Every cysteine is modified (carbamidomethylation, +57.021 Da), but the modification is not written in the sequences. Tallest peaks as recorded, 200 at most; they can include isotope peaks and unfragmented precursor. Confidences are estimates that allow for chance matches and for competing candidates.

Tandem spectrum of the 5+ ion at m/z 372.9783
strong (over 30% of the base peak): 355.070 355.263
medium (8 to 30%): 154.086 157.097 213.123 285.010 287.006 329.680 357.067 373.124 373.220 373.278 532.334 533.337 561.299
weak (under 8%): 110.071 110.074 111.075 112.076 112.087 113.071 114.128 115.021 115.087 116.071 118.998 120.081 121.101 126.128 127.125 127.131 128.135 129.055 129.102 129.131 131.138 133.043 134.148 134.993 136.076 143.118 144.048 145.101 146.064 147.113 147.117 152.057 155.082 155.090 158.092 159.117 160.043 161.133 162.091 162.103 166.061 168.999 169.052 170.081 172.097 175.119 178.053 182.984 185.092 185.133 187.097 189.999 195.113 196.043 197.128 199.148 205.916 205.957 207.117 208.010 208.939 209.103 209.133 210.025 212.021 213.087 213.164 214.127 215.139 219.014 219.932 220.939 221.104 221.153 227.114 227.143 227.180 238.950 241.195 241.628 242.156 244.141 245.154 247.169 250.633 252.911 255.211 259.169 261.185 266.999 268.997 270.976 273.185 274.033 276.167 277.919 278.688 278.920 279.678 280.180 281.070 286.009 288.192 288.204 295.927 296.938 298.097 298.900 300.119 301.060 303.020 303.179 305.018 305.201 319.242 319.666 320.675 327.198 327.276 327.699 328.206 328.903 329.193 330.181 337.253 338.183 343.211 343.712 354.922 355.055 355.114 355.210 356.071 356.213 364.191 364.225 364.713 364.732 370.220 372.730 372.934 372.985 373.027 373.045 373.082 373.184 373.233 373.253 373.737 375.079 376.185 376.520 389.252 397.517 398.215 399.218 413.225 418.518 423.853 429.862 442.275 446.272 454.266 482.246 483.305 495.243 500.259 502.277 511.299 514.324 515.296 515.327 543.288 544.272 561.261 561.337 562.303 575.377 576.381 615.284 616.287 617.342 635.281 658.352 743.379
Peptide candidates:
1) SRPGLCHM(ox)YKDSHTR - 0.90
Theoretical neutral mass: 1859.8519 Da; Share of listed intensity explained: 8%; Protein match: Isoform 4 of Myelin basic protein (Mbp, P04370-4); Organism: Mus musculus; Neutral mass: 1859.855 Da
Ion assignments: Imm-H = 110.071; Imm-H isotope = 111.075; Imm-R-NH3 = 112.087; Imm-C(cam) = 133.043; Imm-Y = 136.076; y1-NH3 = 158.092; y1 = 175.119; y3++ = 207.117; b2-NH3 = 227.114; y4-H2O++ = 241.628; b2 = 244.141; y4++ = 250.633; y2 = 276.167; a4 = 370.220; y9+++ = 397.517; b4 = 398.215; b4 isotope = 399.218; y3 = 413.225; y4-H2O = 482.246; a5 = 483.305; y4 = 500.259; b5 = 511.299; y5 = 615.284; y5 isotope = 616.287; y6 = 743.379

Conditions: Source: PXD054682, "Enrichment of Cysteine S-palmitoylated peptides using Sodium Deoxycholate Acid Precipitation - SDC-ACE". Species listed for the study: Acyrthosiphon pisum and Mus musculus. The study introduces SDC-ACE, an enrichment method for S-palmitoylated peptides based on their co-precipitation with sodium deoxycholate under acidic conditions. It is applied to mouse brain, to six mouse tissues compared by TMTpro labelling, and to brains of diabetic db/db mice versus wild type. Sample details: material: tissue membrane protein fraction (pooled TMT mix of six tissues); tmt channels: kidney, heart, brain, liver, brown adipose tissue, white adipose tissue (2 replicates each), tissue mixture; extract: SDC-ACE enriched de-palmitoylated peptides; method: TMTpro labelling, high pH RP fractionation, Orbitrap Exploris 480, HCD; fraction: high pH fraction 02. For digestion, trypsin was used. Peptides were fragmented with HCD.